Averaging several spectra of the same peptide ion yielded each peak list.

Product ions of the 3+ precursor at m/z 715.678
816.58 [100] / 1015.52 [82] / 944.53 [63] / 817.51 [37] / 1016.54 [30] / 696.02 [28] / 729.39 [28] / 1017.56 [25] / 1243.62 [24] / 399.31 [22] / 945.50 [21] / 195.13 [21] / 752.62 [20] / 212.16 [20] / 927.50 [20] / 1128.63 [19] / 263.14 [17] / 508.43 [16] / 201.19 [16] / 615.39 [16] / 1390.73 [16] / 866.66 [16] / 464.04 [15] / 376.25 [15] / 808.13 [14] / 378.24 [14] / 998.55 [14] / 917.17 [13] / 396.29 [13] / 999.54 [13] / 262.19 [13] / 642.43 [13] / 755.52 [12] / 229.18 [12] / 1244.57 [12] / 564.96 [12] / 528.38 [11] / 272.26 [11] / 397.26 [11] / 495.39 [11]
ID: NPTTVELFDIAQSNSEHSR 0.99
Modified residues: none
Formula: C90H141N27O34
Explained intensity: 85%
Backbone bonds with an ion: 15 of 18
Residues whose order the peaks leave open: N1-P2, V5-E6, S18-R19
Fragment ions: y2 262.19; y3 399.31; y4 528.38; y5 615.39; y6 729.39; y7 816.58; y8 944.53; y9 1015.52; y9^2+ 508.43; y10 1128.63; y10^2+ 564.96; y11 1243.62; y12 1390.73; y12^2+ 696.02; y13^2+ 752.62; y15^2+ 866.66; y16^2+ 917.17; b2 212.16; b6 642.43; b7 755.52; b7^2+ 378.24; y8-NH3 927.50; y9-NH3 998.55; y14-H2O^2+ 808.13; b2-NH3 195.13; b4-H2O 396.29; b5-H2O 495.39; y7 M+1 817.51; y8 M+1 945.50; y9 M+1 1016.54; y11 M+1 1244.57

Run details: Species of origin: Zea mays. Fragmentation used: HCD. Expect fragment mass errors of up to 0.5 m/z.